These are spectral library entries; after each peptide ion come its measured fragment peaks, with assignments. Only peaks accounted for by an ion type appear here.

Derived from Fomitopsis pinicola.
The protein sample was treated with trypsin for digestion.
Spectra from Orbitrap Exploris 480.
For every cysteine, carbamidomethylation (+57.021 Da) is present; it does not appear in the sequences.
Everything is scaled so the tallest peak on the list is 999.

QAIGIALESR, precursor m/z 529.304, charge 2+
(158.092,106) <y1-17>
(172.108,327) <a2>
(175.119,308) <y1>
(182.093,401) <b2-18>
(200.103,314) <b2>
(245.128,119) <y2-17>
(262.152,238) <y2>
(295.179,78) <b3-18>
(296.161,172) <b3-17>
(313.187,125) <b3>
(352.200,93) <b4-18>
(353.186,174) <b4-17>
(391.192,128) <y3>
(504.278,289) <y4>
(520.297,288) <precursor-18^2>
(575.315,687) <y5>
(688.401,177) <y6>
(745.421,999) <y7>
(858.507,611) <y8>
(929.534,119) <y9>
Posterior probability: 99%

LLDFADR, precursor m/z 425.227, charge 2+
(120.081,80) <imm(F)>
(158.093,49) <y1-17>
(175.119,388) <y1>
(187.071,16) <int(AD)>
(199.181,691) <a2>
(201.124,28) <int(LD-28)>
(219.113,20) <int(FA)>
(227.176,114) <b2>
(229.120,23) <int(LD)>
(235.108,64) <int(DF-28)>
(263.102,75) <int(DF)>
(273.120,78) <y2-17>
(290.146,37) <y2>
(334.140,25) <int(DFA)>
(342.202,34) <b3>
(344.154,56) <y3-17>
(361.184,90) <y3>
(376.189,17) <int(LDF)>
(491.225,61) <y4-17>
(508.252,510) <y4>
(605.271,19) <y5-18>
(606.255,48) <y5-17>
(623.279,999) <y5>
(736.363,342) <y6>
Posterior probability: 99%

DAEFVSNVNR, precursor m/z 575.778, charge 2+
(120.081,284) <imm(F)>
(159.077,656) <a2>
(175.119,744) <y1>
(187.071,613) <b2>
(316.115,489) <b3>
(589.304,999) <y5>
(688.375,726) <y6>
(835.441,628) <y7>
Posterior probability: 99%